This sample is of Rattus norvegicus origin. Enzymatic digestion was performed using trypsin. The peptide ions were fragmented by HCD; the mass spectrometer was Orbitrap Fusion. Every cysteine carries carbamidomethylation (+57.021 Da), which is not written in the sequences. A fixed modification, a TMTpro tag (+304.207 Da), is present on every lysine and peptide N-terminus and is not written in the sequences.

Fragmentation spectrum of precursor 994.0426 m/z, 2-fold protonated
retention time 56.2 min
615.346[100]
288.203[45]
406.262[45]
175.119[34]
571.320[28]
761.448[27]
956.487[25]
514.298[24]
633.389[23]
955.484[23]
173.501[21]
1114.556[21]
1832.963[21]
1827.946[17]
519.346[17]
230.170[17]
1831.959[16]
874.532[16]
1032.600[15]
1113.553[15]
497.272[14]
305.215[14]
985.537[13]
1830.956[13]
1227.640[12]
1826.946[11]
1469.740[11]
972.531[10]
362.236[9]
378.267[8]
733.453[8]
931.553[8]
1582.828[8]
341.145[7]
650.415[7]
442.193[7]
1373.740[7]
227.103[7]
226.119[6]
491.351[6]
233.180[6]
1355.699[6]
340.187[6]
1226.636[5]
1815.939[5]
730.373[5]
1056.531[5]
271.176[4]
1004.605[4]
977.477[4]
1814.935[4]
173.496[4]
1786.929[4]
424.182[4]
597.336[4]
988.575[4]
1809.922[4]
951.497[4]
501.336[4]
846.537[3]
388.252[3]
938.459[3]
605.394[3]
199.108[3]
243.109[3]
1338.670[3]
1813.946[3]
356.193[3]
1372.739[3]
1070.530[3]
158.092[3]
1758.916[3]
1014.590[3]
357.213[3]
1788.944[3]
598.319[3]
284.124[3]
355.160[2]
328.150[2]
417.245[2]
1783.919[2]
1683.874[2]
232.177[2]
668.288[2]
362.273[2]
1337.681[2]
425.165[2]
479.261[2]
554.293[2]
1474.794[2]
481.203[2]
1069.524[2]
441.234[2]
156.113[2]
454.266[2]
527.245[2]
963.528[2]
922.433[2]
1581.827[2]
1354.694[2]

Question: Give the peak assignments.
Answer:
y1-NH3: 158.092
y1: 175.119
int TP: 199.108
int PQ: 226.119
int PE: 227.103
int NQ: 243.109
y2-NH3: 271.176
y2: 288.203
whole tag: 305.215
int TPE: 328.150
int PEL: 340.187
int PQD: 341.145
int LNQ: 356.193
a1: 378.267
b1: 406.262
y3: 417.245
int TPEL: 441.234
int TPQD: 442.193
a2: 491.351
y4-NH3: 497.272
b2-H2O: 501.336
y4: 514.298
b2: 519.346
y5-H2O: 597.336
y5-NH3: 598.319
a3: 605.394
y5: 615.346
b3: 633.389
int PQDTPE: 668.288
y6: 730.373
a4: 733.453
b4: 761.448
a5: 846.537
b5: 874.532
b6: 931.553
y8-NH3: 938.459
y8: 955.484
y8 isotope: 956.487
p-NH3^2: 985.537
a7: 1004.605
b7-H2O: 1014.590
b7: 1032.600
y9: 1056.531
y10: 1113.553
y11: 1226.636
y12-NH3: 1337.681
y12: 1354.694
b10: 1372.739
y14: 1581.827

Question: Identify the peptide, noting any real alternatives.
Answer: TLNQLGTPQDTPELR - confident